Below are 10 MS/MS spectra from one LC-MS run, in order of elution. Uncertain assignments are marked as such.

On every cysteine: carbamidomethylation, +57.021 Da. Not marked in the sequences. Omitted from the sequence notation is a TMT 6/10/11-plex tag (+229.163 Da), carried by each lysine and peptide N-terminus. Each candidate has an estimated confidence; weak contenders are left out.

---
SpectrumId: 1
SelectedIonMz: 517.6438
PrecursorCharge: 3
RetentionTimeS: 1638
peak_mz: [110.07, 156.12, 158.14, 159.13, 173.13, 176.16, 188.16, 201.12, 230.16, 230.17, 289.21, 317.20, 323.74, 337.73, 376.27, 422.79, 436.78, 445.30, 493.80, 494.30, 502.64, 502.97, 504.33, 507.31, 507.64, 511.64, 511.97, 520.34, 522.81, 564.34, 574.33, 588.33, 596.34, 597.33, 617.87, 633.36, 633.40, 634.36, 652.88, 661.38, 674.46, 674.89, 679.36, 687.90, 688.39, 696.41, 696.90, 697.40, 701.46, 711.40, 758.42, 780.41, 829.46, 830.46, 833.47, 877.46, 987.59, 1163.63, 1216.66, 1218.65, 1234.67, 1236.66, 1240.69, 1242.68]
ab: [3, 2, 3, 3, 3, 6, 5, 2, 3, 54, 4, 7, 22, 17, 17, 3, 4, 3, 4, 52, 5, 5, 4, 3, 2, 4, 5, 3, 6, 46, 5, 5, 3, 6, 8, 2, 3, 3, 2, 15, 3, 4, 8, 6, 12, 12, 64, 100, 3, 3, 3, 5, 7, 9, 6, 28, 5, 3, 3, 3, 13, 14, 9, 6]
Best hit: SKPTDGMK
Certainty: high, 99%
Chemical formula: C59[13C]12H122N13[15N]3O19S | Theoretical neutral mass: 1549.9106 Da | Intensity explained: 42% | From protein: Kynurenine--oxoglutarate transaminase 3 (Kyat3, Q71RI9) | Measured neutral mass: 1549.910 Da | Stretches of unproven order: none
Fragment ions: {"whole tag": 230.17, "a1": 289.21, "b1": 317.20, "b2^2+": 337.73, "y1": 376.27, "b4^2+": 436.78, "b5^2+": 494.30, "y2": 507.31, "precursor-H2O^3+": 511.64, "precursor-H2O^3+ 13C": 511.97, "b6^2+": 522.81, "y3": 564.34, "b7^2+": 588.33, "y7^2+": 617.87, "b2": 674.46, "y4": 679.36, "y5": 780.41, "y6": 877.46, "b5": 987.59}

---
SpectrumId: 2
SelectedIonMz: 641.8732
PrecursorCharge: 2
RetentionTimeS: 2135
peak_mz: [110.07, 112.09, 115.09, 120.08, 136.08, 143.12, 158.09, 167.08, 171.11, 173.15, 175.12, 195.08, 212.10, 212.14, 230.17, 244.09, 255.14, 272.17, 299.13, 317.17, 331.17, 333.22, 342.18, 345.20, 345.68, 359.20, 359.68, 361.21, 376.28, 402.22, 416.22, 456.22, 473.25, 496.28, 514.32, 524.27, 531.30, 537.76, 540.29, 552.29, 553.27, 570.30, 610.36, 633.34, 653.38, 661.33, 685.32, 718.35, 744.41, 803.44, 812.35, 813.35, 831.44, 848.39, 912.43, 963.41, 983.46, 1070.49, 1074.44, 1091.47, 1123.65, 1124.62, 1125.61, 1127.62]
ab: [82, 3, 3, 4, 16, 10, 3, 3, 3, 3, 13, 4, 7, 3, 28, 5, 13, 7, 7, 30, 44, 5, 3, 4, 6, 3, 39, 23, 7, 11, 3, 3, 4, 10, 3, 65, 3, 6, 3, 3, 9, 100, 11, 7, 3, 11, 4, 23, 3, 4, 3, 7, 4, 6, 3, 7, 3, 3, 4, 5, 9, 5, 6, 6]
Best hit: DVSVNYK
Certainty: fairly high, 90%
Chemical formula: C52[13C]8H97N11[15N]2O17 | Theoretical neutral mass: 1281.7334 Da | Intensity explained: 9% | From protein: Sulfide:quinone oxidoreductase, mitochondrial (Sqor, Q9R112) | Measured neutral mass: 1281.732 Da | Stretches of unproven order: V2-S3
Fragment ions: {"Imm-Y": 136.08, "whole tag": 230.17, "b1": 345.20, "y1": 376.28, "b3": 531.30, "y3": 653.38, "b5": 744.41}

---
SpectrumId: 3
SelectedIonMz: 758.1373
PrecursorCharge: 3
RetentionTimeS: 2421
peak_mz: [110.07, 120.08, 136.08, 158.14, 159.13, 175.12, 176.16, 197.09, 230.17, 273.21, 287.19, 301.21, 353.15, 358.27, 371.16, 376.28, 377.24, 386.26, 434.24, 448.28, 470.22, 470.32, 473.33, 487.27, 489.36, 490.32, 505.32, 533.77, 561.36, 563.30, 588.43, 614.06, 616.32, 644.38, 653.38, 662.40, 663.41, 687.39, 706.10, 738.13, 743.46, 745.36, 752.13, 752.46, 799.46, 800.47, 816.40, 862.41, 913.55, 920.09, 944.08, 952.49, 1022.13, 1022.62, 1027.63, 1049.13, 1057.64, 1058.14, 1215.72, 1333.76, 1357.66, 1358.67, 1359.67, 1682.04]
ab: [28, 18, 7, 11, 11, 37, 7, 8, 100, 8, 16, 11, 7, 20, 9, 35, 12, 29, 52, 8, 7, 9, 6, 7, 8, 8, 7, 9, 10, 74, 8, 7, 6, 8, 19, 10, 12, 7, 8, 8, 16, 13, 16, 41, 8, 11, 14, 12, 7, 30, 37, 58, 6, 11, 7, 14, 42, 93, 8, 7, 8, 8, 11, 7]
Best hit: GVPVKVTNIKDGTTR
Certainty: fairly high, 90%
Chemical formula: C92[13C]12H181N24[15N]3O28 | Theoretical neutral mass: 2271.3883 Da | Intensity explained: 34% | From protein: Argininosuccinate synthase (Ass1, P16460) | Measured neutral mass: 2271.390 Da | Stretches of unproven order: P3-K5, V6-D11, G12-T14
Fragment ions: {"y1": 175.12, "whole tag": 230.17, "b1": 287.19, "a2": 358.27, "b2": 386.26, "y4": 434.24, "b5^2+": 470.32, "precursor-H2O^3+": 752.13, "precursor-NH3^3+": 752.46, "b11^2+": 920.09, "y13^2+": 944.08, "y10": 1333.76}

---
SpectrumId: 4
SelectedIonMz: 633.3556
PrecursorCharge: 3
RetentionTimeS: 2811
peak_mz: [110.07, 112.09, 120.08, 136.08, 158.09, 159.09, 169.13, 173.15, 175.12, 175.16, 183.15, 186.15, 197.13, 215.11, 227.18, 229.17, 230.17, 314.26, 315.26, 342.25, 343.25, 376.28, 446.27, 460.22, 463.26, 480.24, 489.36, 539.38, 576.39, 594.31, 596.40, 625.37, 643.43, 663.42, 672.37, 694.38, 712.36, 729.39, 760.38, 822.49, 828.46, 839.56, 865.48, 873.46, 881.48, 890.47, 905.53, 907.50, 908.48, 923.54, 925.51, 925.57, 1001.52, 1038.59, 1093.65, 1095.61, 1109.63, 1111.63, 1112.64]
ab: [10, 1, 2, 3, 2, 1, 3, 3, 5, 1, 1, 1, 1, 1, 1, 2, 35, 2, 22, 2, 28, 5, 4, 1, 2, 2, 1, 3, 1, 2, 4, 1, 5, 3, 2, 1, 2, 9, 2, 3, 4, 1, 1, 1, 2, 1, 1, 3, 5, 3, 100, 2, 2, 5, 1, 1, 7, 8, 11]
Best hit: EWQSLAGPHSSKL
Certainty: fairly high, 90%
Chemical formula: C80[13C]8H138N20[15N]2O24 | Theoretical neutral mass: 1897.0463 Da | Intensity explained: 16% | From protein: Peroxisomal bifunctional enzyme (Ehhadh, Q9DBM2) | Measured neutral mass: 1897.045 Da | Stretches of unproven order: E1-S4, A6-G7, P8-H9, K12-L13
Fragment ions: {"Imm-H": 110.07, "Imm-W": 159.09, "whole tag": 230.17, "y2": 489.36, "y3": 576.39, "y4": 663.42, "b4": 760.38, "b5": 873.46, "b7": 1001.52}

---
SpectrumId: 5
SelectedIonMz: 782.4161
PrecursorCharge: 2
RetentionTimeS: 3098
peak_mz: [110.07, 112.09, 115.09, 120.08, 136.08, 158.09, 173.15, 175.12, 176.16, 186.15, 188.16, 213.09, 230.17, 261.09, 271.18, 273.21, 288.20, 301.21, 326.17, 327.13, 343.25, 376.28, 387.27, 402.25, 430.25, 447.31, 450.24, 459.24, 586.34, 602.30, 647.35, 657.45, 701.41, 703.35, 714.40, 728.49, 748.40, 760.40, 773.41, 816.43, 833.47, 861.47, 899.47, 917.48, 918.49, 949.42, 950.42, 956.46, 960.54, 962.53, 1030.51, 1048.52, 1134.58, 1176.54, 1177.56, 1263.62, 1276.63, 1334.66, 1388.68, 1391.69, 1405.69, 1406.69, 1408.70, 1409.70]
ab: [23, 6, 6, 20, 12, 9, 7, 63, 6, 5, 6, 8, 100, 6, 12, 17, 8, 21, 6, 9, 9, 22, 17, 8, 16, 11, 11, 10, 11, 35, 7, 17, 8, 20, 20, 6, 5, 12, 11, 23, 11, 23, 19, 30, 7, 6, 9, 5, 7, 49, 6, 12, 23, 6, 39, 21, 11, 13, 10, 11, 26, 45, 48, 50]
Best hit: AEGDTLTMEVLR
Certainty: high, 99%
Chemical formula: C63[13C]4H115N16[15N]O23S | Theoretical neutral mass: 1562.8177 Da | Intensity explained: 53% | From protein: Solute carrier family 22 member 12 (Slc22a12, Q8CFZ5) | Measured neutral mass: 1562.818 Da | Stretches of unproven order: G3-D4
Fragment ions: {"Imm-R-NH3": 112.09, "y1-NH3": 158.09, "y1": 175.12, "whole tag": 230.17, "internal-ME": 261.09, "y2-NH3": 271.18, "a1": 273.21, "y2": 288.20, "b1": 301.21, "y3": 387.27, "a2": 402.25, "b2": 430.25, "b4": 602.30, "y5": 647.35, "b5": 703.35, "y6": 748.40, "precursor-H2O^2+": 773.41, "b6": 816.43, "b7-H2O": 899.47, "b7": 917.48, "y8": 962.53, "b8-H2O": 1030.51, "b8": 1048.52, "y10": 1134.58, "b9": 1177.56, "y11": 1263.62, "b10": 1276.63}

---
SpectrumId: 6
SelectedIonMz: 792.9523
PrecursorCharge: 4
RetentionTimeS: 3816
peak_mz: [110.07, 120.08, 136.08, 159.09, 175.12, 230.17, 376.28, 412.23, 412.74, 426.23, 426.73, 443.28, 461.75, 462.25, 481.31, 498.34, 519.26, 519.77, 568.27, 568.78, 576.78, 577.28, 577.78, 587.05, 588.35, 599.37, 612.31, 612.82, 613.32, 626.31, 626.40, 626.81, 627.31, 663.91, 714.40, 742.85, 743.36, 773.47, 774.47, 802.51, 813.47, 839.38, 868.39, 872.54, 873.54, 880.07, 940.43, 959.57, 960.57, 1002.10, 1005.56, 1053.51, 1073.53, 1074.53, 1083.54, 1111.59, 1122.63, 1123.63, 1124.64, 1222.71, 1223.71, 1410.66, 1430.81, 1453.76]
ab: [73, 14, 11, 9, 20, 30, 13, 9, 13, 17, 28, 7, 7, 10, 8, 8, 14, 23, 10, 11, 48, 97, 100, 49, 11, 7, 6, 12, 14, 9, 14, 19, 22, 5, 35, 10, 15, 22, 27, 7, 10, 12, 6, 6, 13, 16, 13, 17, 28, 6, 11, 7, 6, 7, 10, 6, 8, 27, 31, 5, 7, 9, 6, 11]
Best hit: FSEMDTLLEDPVTKEEIKK
Certainty: fairly high, 90%
Chemical formula: C131[13C]16H242N26[15N]4O43S | Theoretical neutral mass: 3167.7811 Da | Intensity explained: 15% | From protein: V-type proton ATPase 116 kDa subunit a 4 (Atp6v0a4, Q920R6) | Measured neutral mass: 3167.780 Da | Stretches of unproven order: F1-D5, E9-D10, P11-K18
Fragment ions: {"Imm-F": 120.08, "whole tag": 230.17, "y1": 376.28, "y9^3+": 587.05, "b5": 839.38, "y9^2+": 880.07, "b6": 940.43, "y11^2+": 1002.10, "b7": 1053.51, "b10": 1410.66}
Probable second peptide in the scan: NVVGDHADDVYSVFGAPILR [z=3] - y1 175.12, b2 443.28, y4 498.34, b4 599.37, y6 626.40, b5 714.40, y7 773.47, y8 872.54, y9 959.57, y10 1122.63

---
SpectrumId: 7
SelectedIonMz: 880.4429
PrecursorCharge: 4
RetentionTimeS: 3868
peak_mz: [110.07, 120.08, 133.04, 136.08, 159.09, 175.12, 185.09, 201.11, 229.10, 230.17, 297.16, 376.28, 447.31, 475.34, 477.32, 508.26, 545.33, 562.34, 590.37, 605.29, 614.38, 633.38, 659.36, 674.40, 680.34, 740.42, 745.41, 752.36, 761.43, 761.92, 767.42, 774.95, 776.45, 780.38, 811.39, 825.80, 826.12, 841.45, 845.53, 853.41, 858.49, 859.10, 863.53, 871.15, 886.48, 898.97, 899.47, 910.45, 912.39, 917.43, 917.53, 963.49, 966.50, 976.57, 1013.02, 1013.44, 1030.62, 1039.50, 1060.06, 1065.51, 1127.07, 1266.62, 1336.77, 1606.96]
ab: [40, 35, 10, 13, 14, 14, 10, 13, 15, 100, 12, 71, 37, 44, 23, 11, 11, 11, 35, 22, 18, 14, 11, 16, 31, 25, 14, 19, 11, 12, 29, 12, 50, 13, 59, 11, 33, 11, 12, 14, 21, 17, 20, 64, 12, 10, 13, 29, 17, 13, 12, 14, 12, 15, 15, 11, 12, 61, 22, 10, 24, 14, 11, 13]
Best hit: YDATMVEINPMVEDSDGKVLCMDAK
Certainty: high, 99%
Chemical formula: C142[13C]12H251N32[15N]3O49S4 | Theoretical neutral mass: 3517.7421 Da | Intensity explained: 41% | From protein: Succinate--CoA ligase [ADP-forming] subunit beta, mitochondrial (Sucla2, Q9Z2I9) | Measured neutral mass: 3517.742 Da | Stretches of unproven order: Y1-D2, A3-T4, I8-N9, P10-M11, S15-D16, G17-V19, C21-M22
Fragment ions: {"Imm-C(cam)": 133.04, "Imm-Y": 136.08, "whole tag": 230.17, "y1": 376.28, "y2": 447.31, "b2": 508.26, "y3": 562.34, "b4": 680.34, "y9^2+": 740.42, "b5": 811.39, "y11^2+": 841.45, "y5": 853.41, "y12^2+": 898.97, "y12^2+ 13C": 899.47, "b6": 910.45, "y13^2+": 963.49, "y6": 966.50, "y14^2+": 1013.02, "b7": 1039.50, "y16^2+": 1127.07, "b9": 1266.62}

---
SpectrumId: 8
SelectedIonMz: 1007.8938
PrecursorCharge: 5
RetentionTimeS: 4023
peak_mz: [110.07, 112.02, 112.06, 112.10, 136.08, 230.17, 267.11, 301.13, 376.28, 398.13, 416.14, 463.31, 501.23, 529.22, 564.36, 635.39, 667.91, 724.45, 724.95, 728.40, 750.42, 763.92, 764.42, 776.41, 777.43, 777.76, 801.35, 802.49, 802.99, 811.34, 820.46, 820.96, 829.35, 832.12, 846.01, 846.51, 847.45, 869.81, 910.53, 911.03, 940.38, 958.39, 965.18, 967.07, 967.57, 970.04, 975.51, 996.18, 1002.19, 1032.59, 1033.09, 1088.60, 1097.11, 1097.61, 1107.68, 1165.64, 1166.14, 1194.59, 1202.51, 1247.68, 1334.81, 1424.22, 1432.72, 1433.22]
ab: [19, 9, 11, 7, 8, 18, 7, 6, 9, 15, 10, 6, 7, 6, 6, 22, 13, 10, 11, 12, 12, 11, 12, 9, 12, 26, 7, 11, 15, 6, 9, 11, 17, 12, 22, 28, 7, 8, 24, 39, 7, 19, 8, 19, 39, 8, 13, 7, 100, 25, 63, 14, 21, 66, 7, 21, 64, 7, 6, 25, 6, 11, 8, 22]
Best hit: FVEGNAQLCQPEYIHICDGSEEEYGQLLAHMQEEGVIRK
Certainty: low, 60%
Measured neutral mass: 5034.433 Da
Fragment ions: {"Imm-H": 110.07, "Imm-Y": 136.08, "whole tag": 230.17, "y1": 376.28, "y10^2+": 728.40, "y11^2+": 763.92, "y11^2+ 13C": 764.42, "b5": 776.41, "y12^2+": 820.46, "y12^2+ 13C": 820.96, "b6": 847.45, "b7": 975.51, "b8": 1088.60}

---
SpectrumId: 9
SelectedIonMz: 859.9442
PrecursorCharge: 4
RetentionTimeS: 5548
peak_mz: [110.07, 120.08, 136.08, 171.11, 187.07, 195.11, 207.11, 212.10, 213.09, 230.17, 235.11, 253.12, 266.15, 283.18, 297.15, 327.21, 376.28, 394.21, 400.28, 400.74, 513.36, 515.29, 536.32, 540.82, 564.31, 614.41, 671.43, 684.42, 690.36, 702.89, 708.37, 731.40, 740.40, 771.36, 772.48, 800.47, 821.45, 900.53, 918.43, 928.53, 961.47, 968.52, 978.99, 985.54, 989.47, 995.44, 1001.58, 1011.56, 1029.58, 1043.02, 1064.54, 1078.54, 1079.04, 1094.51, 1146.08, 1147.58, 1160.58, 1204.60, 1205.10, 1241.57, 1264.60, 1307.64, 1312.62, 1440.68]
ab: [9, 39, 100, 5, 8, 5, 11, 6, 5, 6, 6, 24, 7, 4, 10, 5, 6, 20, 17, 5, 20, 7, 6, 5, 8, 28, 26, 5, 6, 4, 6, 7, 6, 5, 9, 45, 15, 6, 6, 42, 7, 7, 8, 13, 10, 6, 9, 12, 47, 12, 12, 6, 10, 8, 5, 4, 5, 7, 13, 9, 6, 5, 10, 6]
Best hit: GLLTGEQTPPAQGLGSLFQAFVEREEQAYA
Certainty: fairly high, 90%
Chemical formula: C151[13C]4H239N38[15N]O49 | Theoretical neutral mass: 3435.7513 Da | Intensity explained: 70% | From protein: Secernin-2 (Scrn2, Q8VCA8) | Measured neutral mass: 3435.748 Da | Stretches of unproven order: G1-L2, P9-F18, E23-A28, Y29-A30
Fragment ions: {"Imm-F": 120.08, "Imm-Y": 136.08, "internal-GL": 171.11, "internal-GE": 187.07, "internal-PP": 195.11, "whole tag": 230.17, "y2-H2O": 235.11, "y2": 253.12, "internal-PPA": 266.15, "internal-PAQ": 297.15, "internal-PPAQ": 394.21, "b2": 400.28, "b3": 513.36, "internal-PPAQGL": 564.31, "b4": 614.41, "b5": 671.43, "a6": 772.48, "b6": 800.47, "a7": 900.53, "b7": 928.53, "y8": 995.44, "a8": 1001.58, "b8-H2O": 1011.56, "b8": 1029.58, "y9": 1094.51, "y22^2+": 1204.60, "y22^2+ 13C": 1205.10, "y10": 1241.57, "y11": 1312.62, "y12": 1440.68}

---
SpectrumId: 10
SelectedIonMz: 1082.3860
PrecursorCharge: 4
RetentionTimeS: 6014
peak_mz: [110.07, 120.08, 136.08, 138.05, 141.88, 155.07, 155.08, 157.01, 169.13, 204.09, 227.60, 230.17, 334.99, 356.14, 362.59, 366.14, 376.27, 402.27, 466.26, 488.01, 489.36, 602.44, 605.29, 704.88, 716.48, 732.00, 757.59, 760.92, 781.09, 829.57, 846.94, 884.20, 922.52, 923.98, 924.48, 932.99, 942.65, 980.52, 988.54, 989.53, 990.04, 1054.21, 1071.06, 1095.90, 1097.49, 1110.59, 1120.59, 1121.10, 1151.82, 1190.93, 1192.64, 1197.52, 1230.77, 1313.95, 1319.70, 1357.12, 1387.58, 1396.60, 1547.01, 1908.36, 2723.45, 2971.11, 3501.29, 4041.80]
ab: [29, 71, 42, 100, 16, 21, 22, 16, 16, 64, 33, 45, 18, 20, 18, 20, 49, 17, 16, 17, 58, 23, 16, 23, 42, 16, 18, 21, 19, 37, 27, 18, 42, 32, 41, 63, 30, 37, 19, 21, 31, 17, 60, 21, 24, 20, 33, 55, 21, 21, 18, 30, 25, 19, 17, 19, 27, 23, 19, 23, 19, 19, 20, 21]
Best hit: AELIEHPMSIGLGDATLYVPSAPLSGPVLILILNILK
Certainty: fairly high, 90%
Chemical formula: C196[13C]8H339N43[15N]2O54S | Theoretical neutral mass: 4325.5094 Da | Intensity explained: 45% | From protein: Glutathione hydrolase 1 proenzyme (Ggt1, Q60928) | Measured neutral mass: 4325.515 Da | Stretches of unproven order: A1-H6, P7-L12, G13-D14, A15-T16, P20-L31
Fragment ions: {"Imm-H": 110.07, "Imm-Y": 136.08, "whole tag": 230.17, "y1": 376.27, "internal-PSAPL": 466.26, "y2": 489.36, "y3": 602.44, "y4": 716.48, "b12^2+": 760.92, "y5": 829.57, "b14^2+": 846.94, "b6": 922.52, "b16-H2O^2+": 923.98, "b16-H2O^2+ 13C": 924.48, "b16^2+": 932.99, "y6": 942.65, "b17-H2O^2+": 980.52, "b17^2+": 989.53, "b17^2+ 13C": 990.04, "b18^2+": 1071.06, "b19^2+": 1120.59, "b19^2+ 13C": 1121.10}

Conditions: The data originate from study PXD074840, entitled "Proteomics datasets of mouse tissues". organism=Mus musculus. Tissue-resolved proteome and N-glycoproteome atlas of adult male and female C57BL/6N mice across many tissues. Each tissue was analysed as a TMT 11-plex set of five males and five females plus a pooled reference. Sample details: strain: C57BL/6N; sex: male and female mixed in TMT set. The peptides come from proteins digested with trypsin. Mass spectrometer Orbitrap Exploris 240, fragmentation HCD.